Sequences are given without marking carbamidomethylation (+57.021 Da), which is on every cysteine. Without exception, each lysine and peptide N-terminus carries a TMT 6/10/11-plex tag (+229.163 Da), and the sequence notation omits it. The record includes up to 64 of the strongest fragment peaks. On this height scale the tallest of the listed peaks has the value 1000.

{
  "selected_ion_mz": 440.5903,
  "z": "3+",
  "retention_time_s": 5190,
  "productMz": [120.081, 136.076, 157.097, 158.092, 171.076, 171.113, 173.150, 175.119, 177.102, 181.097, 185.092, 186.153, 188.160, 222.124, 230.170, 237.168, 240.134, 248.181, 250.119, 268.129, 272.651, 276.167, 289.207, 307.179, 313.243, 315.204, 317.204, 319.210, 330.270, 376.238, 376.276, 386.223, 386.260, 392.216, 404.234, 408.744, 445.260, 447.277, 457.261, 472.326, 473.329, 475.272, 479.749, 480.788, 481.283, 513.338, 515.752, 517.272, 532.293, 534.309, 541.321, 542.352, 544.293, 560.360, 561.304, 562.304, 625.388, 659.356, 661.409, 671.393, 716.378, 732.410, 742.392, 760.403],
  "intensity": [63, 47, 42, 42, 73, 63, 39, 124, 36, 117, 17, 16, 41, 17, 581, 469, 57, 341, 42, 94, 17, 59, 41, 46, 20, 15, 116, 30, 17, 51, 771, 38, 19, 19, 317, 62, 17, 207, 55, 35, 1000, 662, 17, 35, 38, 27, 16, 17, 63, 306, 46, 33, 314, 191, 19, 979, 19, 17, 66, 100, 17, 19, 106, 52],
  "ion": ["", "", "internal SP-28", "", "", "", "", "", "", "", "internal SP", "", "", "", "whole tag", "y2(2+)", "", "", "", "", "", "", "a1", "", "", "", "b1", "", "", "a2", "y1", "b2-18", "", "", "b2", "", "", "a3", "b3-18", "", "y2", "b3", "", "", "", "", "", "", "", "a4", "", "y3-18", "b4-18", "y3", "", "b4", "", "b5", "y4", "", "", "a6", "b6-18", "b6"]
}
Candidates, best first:
1. SSASPTSPK [99%]
Mods: only the fixed ones
Molecular formula: C51[13C]8H100N12[15N]2O19
Calculated monoisotopic mass: 1318.7498 Da
Precursor error: -0.6 ppm
Explained intensity: 76%
Bonds covered: 8 of 8
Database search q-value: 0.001
Taxon: Homo sapiens
Precursor neutral mass: 1318.749 Da
Peptide ends: one end was not made by the enzyme
Stretches of unproven order: none

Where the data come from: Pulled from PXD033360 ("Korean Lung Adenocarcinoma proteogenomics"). The sample was sourced from Homo sapiens. The sample: material: lung tissue; clinical group: never-smoker lung adenocarcinoma without EGFR or ALK alteration; extract: tryptic peptides, high-pH reversed-phase fraction, global proteome; fraction: 18. The protease used was trypsin. Mass spectrometer: Q Exactive. Fragmentation method: HCD.